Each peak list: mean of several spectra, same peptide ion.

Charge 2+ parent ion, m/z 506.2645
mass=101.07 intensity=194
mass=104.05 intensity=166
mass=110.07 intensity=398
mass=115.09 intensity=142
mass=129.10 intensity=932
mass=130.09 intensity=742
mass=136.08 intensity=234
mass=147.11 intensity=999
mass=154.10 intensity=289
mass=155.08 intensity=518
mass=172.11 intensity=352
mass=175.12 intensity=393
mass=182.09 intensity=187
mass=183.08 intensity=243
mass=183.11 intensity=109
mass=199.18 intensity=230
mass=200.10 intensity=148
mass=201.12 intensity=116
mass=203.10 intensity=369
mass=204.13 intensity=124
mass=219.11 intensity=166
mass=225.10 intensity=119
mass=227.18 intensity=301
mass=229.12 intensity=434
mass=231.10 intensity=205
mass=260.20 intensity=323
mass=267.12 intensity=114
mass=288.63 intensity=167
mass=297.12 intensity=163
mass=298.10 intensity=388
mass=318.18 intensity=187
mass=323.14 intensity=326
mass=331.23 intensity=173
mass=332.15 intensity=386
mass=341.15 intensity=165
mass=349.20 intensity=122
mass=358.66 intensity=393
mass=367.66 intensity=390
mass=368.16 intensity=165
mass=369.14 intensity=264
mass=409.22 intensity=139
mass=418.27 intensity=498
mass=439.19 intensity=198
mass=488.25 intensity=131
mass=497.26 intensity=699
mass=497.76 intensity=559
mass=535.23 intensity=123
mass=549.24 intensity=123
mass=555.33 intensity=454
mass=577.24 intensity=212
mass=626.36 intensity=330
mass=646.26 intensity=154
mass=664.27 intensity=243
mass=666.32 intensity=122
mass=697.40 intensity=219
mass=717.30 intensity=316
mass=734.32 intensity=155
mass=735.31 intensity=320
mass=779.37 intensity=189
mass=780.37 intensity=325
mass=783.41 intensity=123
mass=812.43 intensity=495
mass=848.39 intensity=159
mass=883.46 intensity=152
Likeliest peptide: QADAAHSALK
Confidence: near certain
Mods: none; Molecular formula: C42H70N14O15; Protein match: Uncharacterized protein YiaF (yiaF, P0ADK0); Residues whose order the peaks leave open: none
Assignments:
mass=101.07 intensity=194 id=a1
mass=104.05 intensity=166 id=unknown
mass=110.07 intensity=398 id=imm. H
mass=115.09 intensity=142 id=unknown
mass=129.10 intensity=932 id=y1-18
mass=130.09 intensity=742 id=y1-17
mass=136.08 intensity=234 id=unknown
mass=147.11 intensity=999 id=y1
mass=154.10 intensity=289 id=unknown
mass=155.08 intensity=518 id=unknown
mass=172.11 intensity=352 id=a2
mass=175.12 intensity=393 id=unknown
mass=182.09 intensity=187 id=b2-18
mass=183.08 intensity=243 id=b2-17
mass=183.11 intensity=109 id=unknown
mass=199.18 intensity=230 id=unknown
mass=200.10 intensity=148 id=b2
mass=201.12 intensity=116 id=unknown
mass=203.10 intensity=369 id=unknown
mass=204.13 intensity=124 id=unknown
mass=219.11 intensity=166 id=unknown
mass=225.10 intensity=119 id=internal-HS
mass=227.18 intensity=301 id=unknown
mass=229.12 intensity=434 id=unknown
mass=231.10 intensity=205 id=unknown
mass=260.20 intensity=323 id=y2
mass=267.12 intensity=114 id=unknown
mass=288.63 intensity=167 id=b6-18(2+)
mass=297.12 intensity=163 id=b3-18
mass=298.10 intensity=388 id=b3-17
mass=318.18 intensity=187 id=unknown
mass=323.14 intensity=326 id=unknown
mass=331.23 intensity=173 id=y3
mass=332.15 intensity=386 id=b7-18(2+)
mass=341.15 intensity=165 id=unknown
mass=349.20 intensity=122 id=y7(2+)
mass=358.66 intensity=393 id=unknown
mass=367.66 intensity=390 id=b8-18(2+)
mass=368.16 intensity=165 id=b4-18
mass=369.14 intensity=264 id=b4-17
mass=409.22 intensity=139 id=internal-HSAL
mass=418.27 intensity=498 id=y4
mass=439.19 intensity=198 id=b5-18
mass=488.25 intensity=131 id=unknown
mass=497.26 intensity=699 id=precursor-18(2+)
mass=497.76 intensity=559 id=precursor-17(2+)
mass=535.23 intensity=123 id=unknown
mass=549.24 intensity=123 id=unknown
mass=555.33 intensity=454 id=y5
mass=577.24 intensity=212 id=b6-17
mass=626.36 intensity=330 id=y6
mass=646.26 intensity=154 id=unknown
mass=664.27 intensity=243 id=b7-17
mass=666.32 intensity=122 id=unknown
mass=697.40 intensity=219 id=y7
mass=717.30 intensity=316 id=unknown
mass=734.32 intensity=155 id=b8-18
mass=735.31 intensity=320 id=b8-17
mass=779.37 intensity=189 id=unknown
mass=780.37 intensity=325 id=unknown
mass=783.41 intensity=123 id=unknown
mass=812.43 intensity=495 id=y8
mass=848.39 intensity=159 id=b9-17
mass=883.46 intensity=152 id=y9

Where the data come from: In terms of species, the sample is from Escherichia coli. Fragmentation technique: HCD.